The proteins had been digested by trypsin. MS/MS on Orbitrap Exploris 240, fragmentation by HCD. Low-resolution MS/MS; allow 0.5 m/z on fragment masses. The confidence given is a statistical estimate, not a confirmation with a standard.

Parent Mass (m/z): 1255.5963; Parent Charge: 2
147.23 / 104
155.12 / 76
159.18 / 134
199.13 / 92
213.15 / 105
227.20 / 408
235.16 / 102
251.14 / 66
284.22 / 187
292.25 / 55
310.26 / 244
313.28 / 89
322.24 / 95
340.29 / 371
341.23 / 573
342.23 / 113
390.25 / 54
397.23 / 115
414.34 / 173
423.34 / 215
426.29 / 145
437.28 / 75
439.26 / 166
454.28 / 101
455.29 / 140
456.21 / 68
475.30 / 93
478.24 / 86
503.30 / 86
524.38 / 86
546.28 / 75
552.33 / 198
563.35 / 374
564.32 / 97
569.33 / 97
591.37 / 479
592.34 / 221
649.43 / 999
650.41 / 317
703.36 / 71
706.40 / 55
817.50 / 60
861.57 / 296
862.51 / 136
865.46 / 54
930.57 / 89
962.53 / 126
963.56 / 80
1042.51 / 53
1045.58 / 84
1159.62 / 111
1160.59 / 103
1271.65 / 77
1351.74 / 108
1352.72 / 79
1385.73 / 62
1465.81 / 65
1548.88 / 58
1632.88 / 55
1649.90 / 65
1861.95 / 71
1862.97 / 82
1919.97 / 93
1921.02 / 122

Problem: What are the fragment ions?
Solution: y1 +K at 147.23, y2 +Y at 310.26, y3 +L at 423.34, y4 +E at 552.33, y5 +P at 649.43, y7 +PD at 861.57, y8 +T at 962.53, y11 +PEY at 1351.74, y12 +N at 1465.81, y16 at 1919.97, b2 +GP at 155.12, b3 +W at 341.23, b4 +I at 454.28, b5 +H at 591.37, b7 +PE at 817.50, b8 +I at 930.57, b9 +D at 1045.58, b10 +N at 1159.62, b12 +PE at 1385.73, b13 +Y at 1548.88, b14 +T at 1649.90, b16 +PD at 1861.95, y2-18 at 292.25, b4-17 at 437.28, b14-17 at 1632.88, a3 at 313.28, a4 at 426.29, a5 at 563.35, imm. W at 159.18, b5 M+1 at 592.34, y5 M+1 at 650.41, y7 M+1 at 862.51, y8 M+1 at 963.56, b10 M+1 at 1160.59, y11 M+1 at 1352.72, b16 M+1 at 1862.97, y16 M+1 at 1921.02

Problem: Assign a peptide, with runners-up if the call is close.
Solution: GPWIHPEIDNPEYTPDPELYK
Conf.: almost certain, 99%

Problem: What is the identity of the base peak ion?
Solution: m/z: 649.43 | Ion: y5 | Description: the last 5 residues (PELYK), charge 1+